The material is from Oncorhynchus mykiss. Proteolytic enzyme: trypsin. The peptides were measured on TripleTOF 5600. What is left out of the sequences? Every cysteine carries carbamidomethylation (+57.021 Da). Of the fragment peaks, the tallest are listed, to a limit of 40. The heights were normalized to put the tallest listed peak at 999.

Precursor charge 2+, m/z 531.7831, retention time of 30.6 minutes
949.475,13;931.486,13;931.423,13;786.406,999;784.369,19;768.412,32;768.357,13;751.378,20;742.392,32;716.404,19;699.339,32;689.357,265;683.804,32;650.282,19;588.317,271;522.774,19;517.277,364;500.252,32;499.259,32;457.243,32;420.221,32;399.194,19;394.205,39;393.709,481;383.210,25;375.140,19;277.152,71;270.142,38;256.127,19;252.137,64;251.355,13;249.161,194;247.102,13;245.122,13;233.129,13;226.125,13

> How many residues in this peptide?
10 residues.

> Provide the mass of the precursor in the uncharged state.
(m/z − 1.00728) × 2 = 1061.552 Da.

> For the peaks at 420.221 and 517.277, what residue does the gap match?
Between the peaks lies a gap of 97.056, matching proline (P), for which the residue mass is 97.053.

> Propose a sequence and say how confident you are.
* LYPTAPGTSR (very high, 99%)

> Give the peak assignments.
- y4, 420.22
- y5, 517.28
- y6, 588.32
- y7, 689.36
- y8, 786.41
- y8 2+, 393.71
- y9, 949.48
- b2, 277.15
- y2-NH3, 245.12
- y5-H2O, 499.26
- y5-NH3, 500.25
- y8-H2O, 768.41
- b4-H2O, 457.24
- a2, 249.16
- parent-H2O 2+, 522.77
- internal PGT, 256.13

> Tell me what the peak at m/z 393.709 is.
Identity of m/z 393.709: y8 2+ - the last 8 residues (PTAPGTSR), charge 2+.